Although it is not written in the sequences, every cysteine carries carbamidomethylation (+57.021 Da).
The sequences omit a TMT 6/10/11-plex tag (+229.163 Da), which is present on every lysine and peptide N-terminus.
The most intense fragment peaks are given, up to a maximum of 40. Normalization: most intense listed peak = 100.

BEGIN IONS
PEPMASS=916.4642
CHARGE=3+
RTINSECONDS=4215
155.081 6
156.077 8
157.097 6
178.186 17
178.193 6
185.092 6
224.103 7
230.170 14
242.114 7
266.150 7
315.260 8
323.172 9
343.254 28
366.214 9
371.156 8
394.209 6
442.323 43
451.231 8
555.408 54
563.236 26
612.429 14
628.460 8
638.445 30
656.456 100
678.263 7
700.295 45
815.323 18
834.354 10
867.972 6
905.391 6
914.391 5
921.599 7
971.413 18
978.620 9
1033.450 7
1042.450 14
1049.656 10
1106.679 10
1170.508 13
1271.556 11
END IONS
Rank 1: LVLTPPAGAGPSGETGAAGVDGGCGGRH 99%
Modified residues: only the fixed ones
Molecular formula: C112[13C]4H188N35[15N]O39S
Precursor mass error: +1.7 ppm
Matched intensity: 84%
Cleavages seen: 16 of 27
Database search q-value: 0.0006
Organism: Homo sapiens
Precursor neutral mass: 2746.371 Da
Residues the ladder does not order: P5-A7, P11-E14, G16-A17, G22-R27
Ions assigned: 156.077 is y1, 700.295 is y7, 815.323 is y8, 914.391 is y9, 971.413 is y10, 1042.450 is y11, 1170.508 is y13, 1271.556 is y14, 343.254 is b1, 442.323 is b2, 555.408 is b3, 656.456 is b4, 921.599 is b7, 978.620 is b8, 1049.656 is b9, 1106.679 is b10, 905.391 is y21-NH3(2+), 638.445 is b4-H2O, 315.260 is a1, 628.460 is a4, 155.081 is internal-GP, 157.097 is internal-GV, 185.092 is internal-PS, 224.103 is internal-GPS-H2O, 242.114 is internal-GPS, 266.150 is internal-PPA, 323.172 is internal-PPAG, 371.156 is internal-PSGE, 394.209 is internal-PPAGA, 451.231 is internal-PPAGAG, 230.170 is tag ion

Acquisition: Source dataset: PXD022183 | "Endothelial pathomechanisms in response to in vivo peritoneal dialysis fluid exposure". The biological source of the sample is Homo sapiens. The digest was prepared with trypsin. Measured on Q Exactive (HCD).